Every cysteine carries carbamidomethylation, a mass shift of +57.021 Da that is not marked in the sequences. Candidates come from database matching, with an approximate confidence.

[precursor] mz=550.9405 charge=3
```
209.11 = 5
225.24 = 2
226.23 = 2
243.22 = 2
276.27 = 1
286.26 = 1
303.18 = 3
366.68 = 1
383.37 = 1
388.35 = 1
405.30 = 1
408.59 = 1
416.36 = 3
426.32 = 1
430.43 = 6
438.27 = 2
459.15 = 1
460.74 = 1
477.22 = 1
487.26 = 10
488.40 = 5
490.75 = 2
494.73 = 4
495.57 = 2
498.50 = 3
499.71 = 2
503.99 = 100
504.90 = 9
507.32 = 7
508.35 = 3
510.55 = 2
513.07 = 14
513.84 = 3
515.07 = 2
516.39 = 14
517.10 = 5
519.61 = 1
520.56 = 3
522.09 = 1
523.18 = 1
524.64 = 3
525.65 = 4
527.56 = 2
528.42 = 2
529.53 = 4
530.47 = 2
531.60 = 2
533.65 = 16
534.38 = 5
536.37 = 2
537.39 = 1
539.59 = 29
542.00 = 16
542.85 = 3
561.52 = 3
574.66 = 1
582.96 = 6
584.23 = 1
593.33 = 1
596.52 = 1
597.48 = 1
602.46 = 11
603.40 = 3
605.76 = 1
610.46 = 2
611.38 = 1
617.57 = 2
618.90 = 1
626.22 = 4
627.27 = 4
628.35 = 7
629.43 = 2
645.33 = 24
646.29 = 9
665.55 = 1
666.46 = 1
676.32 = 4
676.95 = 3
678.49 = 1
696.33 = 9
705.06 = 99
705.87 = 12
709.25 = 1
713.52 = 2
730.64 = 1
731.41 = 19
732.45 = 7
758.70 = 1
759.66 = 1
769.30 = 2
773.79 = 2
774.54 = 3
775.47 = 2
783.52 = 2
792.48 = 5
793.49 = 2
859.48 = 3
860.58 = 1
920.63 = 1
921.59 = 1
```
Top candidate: NKGTEDFKEDAIQR [99%]
Mods: none; Chemical formula: C69H111N21O26; Theoretical neutral mass: 1649.8009 Da; Protein: Allophanate hydrolase subunit 2 (NWMN_0686, A0A0H3KF20); Species: Staphylococcus aureus; Observed mass: 1649.800 Da; Order taken from the database: N1-K2, T4-E5, Q13-R14
Identified fragments: b2 = 243.22 | y2 = 303.18 | y3 = 416.36 | y7²⁺ = 430.43 | y4 = 487.26 | y8²⁺ = 503.99 | b9-H2O²⁺ = 516.39 | y9²⁺ = 561.52 | b10²⁺ = 582.96 | y5 = 602.46 | y5+i = 603.40 | b6-H2O = 627.27 | b6 = 645.33 | b6+i = 646.29 | y11²⁺ = 676.32 | y12-NH3²⁺ or y12-H2O²⁺ = 696.33 | y12²⁺ = 705.06 | y6 = 731.41 | y6+i = 732.45 | b7 = 792.48 | b7+i = 793.49 | y7 = 859.48 | y7+i = 860.58

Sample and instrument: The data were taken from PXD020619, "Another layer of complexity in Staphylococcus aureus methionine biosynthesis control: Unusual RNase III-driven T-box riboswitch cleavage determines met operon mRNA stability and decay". Sample species: Staphylococcus aureus subsp. aureus str. Newman. Cleaved with trypsin. Fragmentation technique: CID. Expect fragment mass errors of up to 0.5 m/z.